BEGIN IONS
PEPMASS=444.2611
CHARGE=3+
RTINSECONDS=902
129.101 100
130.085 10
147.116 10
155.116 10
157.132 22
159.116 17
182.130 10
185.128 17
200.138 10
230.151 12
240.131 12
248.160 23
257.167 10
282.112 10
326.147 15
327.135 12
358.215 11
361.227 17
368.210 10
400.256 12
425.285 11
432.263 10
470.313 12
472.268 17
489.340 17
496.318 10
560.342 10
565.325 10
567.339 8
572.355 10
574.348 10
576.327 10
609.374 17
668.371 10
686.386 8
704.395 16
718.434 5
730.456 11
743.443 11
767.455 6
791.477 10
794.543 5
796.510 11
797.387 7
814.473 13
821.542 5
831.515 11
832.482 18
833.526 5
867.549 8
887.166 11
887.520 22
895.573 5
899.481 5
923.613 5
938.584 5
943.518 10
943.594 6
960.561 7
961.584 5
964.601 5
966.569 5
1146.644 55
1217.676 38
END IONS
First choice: IASVQNTQKITK (0.99)
Intensity explained: 44%; From protein: ATP synthase gamma chain (atpG, P0ABA8); Location: 11-22; Species: Escherichia coli
Marked peaks:
248.160: y2
489.340: y4
718.434: y6
832.482: y7
960.561: y8
1146.644: y10
1217.676: y11
185.128: b2
129.101: y1-H2O
130.085: y1-NH3
230.151: y2-H2O
814.473: y7-H2O
943.518: y8-NH3
472.268: y8-NH3²⁺
565.325: y10-NH3²⁺
157.132: a2

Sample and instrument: The peptides come from proteins digested with trypsin. Acquisition instrument: TripleTOF 5600.